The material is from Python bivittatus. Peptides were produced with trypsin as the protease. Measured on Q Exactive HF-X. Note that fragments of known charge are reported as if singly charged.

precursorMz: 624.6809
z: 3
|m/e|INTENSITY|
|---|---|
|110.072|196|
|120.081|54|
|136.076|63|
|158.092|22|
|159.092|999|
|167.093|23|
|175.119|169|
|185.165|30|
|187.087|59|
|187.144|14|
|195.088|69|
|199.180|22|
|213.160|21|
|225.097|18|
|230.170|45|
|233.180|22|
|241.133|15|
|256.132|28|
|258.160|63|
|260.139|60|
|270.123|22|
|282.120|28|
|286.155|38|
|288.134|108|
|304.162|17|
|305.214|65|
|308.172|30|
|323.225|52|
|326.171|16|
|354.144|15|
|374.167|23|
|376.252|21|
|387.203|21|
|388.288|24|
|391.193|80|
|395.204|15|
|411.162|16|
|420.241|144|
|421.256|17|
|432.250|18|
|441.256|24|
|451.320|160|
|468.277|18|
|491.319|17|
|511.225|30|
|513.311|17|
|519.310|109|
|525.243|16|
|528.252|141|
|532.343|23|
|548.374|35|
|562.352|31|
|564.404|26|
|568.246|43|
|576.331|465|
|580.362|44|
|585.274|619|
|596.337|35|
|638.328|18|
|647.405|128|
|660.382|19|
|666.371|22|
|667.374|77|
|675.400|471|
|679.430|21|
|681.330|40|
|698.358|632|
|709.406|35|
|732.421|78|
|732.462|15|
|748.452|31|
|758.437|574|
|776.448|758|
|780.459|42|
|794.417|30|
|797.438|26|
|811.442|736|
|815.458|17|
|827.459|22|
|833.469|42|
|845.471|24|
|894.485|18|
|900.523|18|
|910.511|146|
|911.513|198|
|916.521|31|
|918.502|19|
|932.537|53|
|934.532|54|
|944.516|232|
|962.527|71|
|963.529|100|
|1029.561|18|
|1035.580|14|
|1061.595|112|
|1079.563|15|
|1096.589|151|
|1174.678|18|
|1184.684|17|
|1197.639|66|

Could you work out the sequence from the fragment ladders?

The precursor at m/z 624.6809 with charge 3+ has a neutral mass of 1871.021 Da.

Beginning at water plus a proton (19.018), read the y ions from the C-terminus:
y1 175.119: +156.101 = R
y2 304.162: +129.043 = E
y3 391.193: +87.031 = S
y4 528.252: +137.059 = H
y5 585.274: +57.022 = G
y6 698.358: +113.084 = L/I
y7 811.442: +113.084 = L/I
y8 910.511: +99.069 = V
y9 1096.589: +186.078 = W
y10 1197.639: +101.050 = T
From the last y ion up to MH+: 674.39 = a stretch that the mass alone does not identify

The b ladder begins at 1.007 (a proton) and is read from the N-terminus:
b1 420.241: +419.234 = D with the terminal +304.21
b2 519.310: +99.069 = V
b3 576.331: +57.021 = G
b4 675.400: +99.069 = V
b5 776.448: +101.048 = T
b6 962.527: +186.079 = W
b7 1061.595: +99.068 = V
b8 1174.678: +113.083 = L/I

The match is the peptide (+304.21)-DVGVTWVILGHSER. Its calculated mass is 1871.023 Da. The ladders do not distinguish L from I.

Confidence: 99%
What each peak is: 110.07: H immonium, 158.09: y1-NH3, 159.09: W immonium, 167.09: GH-CO internal, 175.12: y1, 185.17: VI-CO internal, 195.09: GH internal, 213.16: VI internal, 225.10: HS internal, 258.16: WV-CO internal, 260.14: TW-CO internal, 270.12: TW-H2O internal, 282.12: GHS internal, 286.16: WV internal, 288.13: TW internal, 304.16: y2, 305.21: tag ion, 308.17: LGH internal, 354.14: HSE internal, 374.17: y3-NH3, 387.20: VTW internal, 391.19: y3, 395.20: LGHS internal, 411.16: GHSE internal, 420.24: b1, 421.26: ILGH internal, 491.32: a2, 511.23: y4-NH3, 519.31: b2, 528.25: y4, 568.25: y5-NH3, 576.33: b3, 585.27: y5, 647.41: a4, 675.40: b4, 681.33: y6-NH3, 698.36: y6, 732.42: b11-H2O^2, 748.45: a5, 758.44: b5-H2O, 776.45: b5, 794.42: y7-NH3, 811.44: y7, 910.51: y8, 934.53: a6, 944.52: b6-H2O, 962.53: b6, 1061.60: b7, 1079.56: y9-NH3, 1096.59: y9, 1174.68: b8, 1197.64: y10